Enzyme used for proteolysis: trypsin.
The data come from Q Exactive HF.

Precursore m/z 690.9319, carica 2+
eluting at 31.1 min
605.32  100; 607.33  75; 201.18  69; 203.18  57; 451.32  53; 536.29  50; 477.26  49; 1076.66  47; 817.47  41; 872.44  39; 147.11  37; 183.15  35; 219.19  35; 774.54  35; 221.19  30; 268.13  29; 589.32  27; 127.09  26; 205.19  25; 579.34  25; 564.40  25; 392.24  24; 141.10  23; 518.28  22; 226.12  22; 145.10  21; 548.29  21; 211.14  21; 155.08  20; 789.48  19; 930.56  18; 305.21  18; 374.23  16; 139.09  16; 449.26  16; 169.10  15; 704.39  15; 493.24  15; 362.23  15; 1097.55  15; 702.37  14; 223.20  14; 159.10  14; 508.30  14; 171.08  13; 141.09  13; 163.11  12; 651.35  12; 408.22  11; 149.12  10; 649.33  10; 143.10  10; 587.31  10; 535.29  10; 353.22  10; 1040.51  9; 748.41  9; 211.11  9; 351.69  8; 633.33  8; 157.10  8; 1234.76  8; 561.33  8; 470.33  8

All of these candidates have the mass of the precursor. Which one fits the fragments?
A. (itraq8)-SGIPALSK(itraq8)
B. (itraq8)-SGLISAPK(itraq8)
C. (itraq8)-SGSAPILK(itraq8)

Candidate C.

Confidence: 99%
Peak annotations:
305.21 → cleaved tag
392.24 → b1
449.26 → b2
451.32 → y1
508.30 → a3
518.28 → b3-18
536.29 → b3
564.40 → y2
579.34 → a4
589.32 → b4-18
607.33 → b4
704.39 → b5
774.54 → y4
817.47 → b6
930.56 → b7